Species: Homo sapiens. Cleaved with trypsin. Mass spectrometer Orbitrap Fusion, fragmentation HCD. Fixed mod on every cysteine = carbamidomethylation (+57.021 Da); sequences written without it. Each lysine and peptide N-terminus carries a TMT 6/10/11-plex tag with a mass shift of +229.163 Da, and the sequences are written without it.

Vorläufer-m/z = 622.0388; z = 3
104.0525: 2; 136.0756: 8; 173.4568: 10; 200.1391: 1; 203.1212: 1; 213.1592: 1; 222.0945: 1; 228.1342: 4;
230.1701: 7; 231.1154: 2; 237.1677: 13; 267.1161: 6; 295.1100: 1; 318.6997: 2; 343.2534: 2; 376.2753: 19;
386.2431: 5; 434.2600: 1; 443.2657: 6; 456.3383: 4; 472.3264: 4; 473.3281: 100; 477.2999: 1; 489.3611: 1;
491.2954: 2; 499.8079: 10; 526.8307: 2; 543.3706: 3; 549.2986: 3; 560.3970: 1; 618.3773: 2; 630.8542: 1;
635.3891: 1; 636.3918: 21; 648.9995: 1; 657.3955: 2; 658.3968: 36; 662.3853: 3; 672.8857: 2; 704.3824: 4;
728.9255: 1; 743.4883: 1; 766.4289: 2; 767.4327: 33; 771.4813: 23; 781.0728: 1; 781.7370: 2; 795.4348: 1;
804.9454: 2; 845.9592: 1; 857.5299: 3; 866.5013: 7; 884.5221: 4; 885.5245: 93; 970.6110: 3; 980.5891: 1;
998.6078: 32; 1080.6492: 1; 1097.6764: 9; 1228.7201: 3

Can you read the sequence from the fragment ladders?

Precursor m/z = 622.0388, charge = 3+, neutral mass = 1863.095 Da.

y series, C-terminal end first, starting from the mass of water plus a proton (19.018):
y1 376.2753: +357.2575 = K(+229.16)
y2 473.3281: +97.0528 = P
y3 636.3918: +163.0637 = Y
y4 767.4327: +131.0409 = M
y5 866.5013: +99.0686 = V
Difference between MH+ and the last y ion: 997.60 = an unread stretch

b series | from N-terminus | start H+ (1.007):
b1 343.2534: +342.2461 = L/I with the terminal +229.16
b2 456.3383: +113.0849 = L/I
b3 543.3706: +87.0323 = S
b4 658.3968: +115.0262 = D
b5 771.4813: +113.0845 = L/I
b6 885.5245: +114.0432 = N
b7 998.6078: +113.0833 = L/I
b8 1097.6764: +99.0686 = V
b9 1228.7201: +131.0437 = M
Subtract the last b ion from the whole peptide (MH+, less water): 617.37 = an unread stretch

We match the spectrum to ILSDLNLVMYPK, calculated mass 1863.095 Da. These steps cannot tell L from I.

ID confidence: firm, 99%
Interpreted peaks:
m/z 104.0525: imm. M
m/z 136.0756: imm. Y
m/z 200.1391: internal LN-28
m/z 203.1212: internal VM-28
m/z 213.1592: internal LV
m/z 228.1342: internal LN
m/z 230.1701: whole tag
m/z 231.1154: internal VM
m/z 237.1677: y2(2+)
m/z 267.1161: internal MY-28
m/z 295.1100: internal MY
m/z 318.6997: y3(2+)
m/z 343.2534: b1
m/z 376.2753: y1
m/z 456.3383: b2
m/z 473.3281: y2
m/z 543.3706: b3
m/z 618.3773: y3-18
m/z 636.3918: y3
m/z 658.3968: b4
m/z 743.4883: a5
m/z 767.4327: y4
m/z 771.4813: b5
m/z 857.5299: a6
m/z 866.5013: y5
m/z 885.5245: b6
m/z 970.6110: a7
m/z 980.5891: b7-18
m/z 998.6078: b7
m/z 1080.6492: b8-17
m/z 1097.6764: b8
m/z 1228.7201: b9